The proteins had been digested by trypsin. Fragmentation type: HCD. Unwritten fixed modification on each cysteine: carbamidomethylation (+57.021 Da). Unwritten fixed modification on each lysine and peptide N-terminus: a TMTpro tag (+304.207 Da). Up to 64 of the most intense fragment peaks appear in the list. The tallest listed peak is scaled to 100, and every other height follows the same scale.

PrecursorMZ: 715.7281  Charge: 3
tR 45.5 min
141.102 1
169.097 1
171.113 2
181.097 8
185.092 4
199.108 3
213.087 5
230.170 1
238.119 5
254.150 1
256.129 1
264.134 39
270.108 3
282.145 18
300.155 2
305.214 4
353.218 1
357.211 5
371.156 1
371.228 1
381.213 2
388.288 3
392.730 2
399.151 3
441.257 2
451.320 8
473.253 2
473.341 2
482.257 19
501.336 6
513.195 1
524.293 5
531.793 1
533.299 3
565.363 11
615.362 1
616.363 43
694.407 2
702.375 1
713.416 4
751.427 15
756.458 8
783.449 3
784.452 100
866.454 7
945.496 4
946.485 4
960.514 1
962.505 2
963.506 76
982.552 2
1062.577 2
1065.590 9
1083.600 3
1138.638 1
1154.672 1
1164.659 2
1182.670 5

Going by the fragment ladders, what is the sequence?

The precursor sits at m/z 715.7281 with charge 3+, so the neutral mass is 2144.162 Da.

With water plus a proton (19.018) as the starting point, the y ladder from the C-terminus reads:
y1 451.320: +432.302 = K(+304.21)
y2 565.363: +114.043 = N
y3 694.407: +129.044 = E
y4 751.427: +57.020 = G
y5 866.454: +115.027 = D
y6 963.506: +97.052 = P
y7 1062.577: +99.071 = V
Remainder from the last y ion to MH+: 1082.59 = a stretch that the mass alone does not identify

We read the b series from the N-terminus, starting from a proton (1.007):
b2 501.336: +500.329 = perhaps P + V, after taking off the terminal +304.21 (order unknown)
b3 616.363: +115.027 = D
b4 713.416: +97.053 = P
b5 784.452: +71.036 = A
b7 982.552: +198.100 = perhaps P + T (order unknown)
b8 1083.600: +101.048 = T
b9 1182.670: +99.070 = V

What the steps support is [gap 500.329]DPA[gap 198.100]TVPDGENK; they leave the rest open.

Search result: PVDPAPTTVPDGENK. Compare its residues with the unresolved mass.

Gap 500.329 -> [TMTpro]-PV (500.328)
Gap 198.100 -> PT (198.100)
The whole peptide comes to 2144.161 Da, against 2144.162 measured.

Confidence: 0.99
Identified fragments:
451.320: y1
565.363: y2
694.407: y3
751.427: y4
866.454: y5
963.506: y6
482.257: y6^2+
1062.577: y7
531.793: y7^2+
501.336: b2
616.363: b3
713.416: b4
784.452: b5
982.552: b7
1083.600: b8
1182.670: b9
945.496: y6-H2O
946.485: y6-NH3
473.253: y6-H2O^2+
1065.590: b8-H2O
1164.659: b9-H2O
473.341: a2
756.458: a5
1154.672: a9
141.102: int(PA-CO)
169.097: int(PA)
171.113: int(PT-CO)
181.097: int(PT-H2O)
185.092: int(DP-CO)
199.108: int(PT)
213.087: int(DP)
270.108: int(PDG)
282.145: int(PTT-H2O)
300.155: int(PTT)
399.151: int(PDGE)
513.195: int(PDGEN)
305.214: intact tag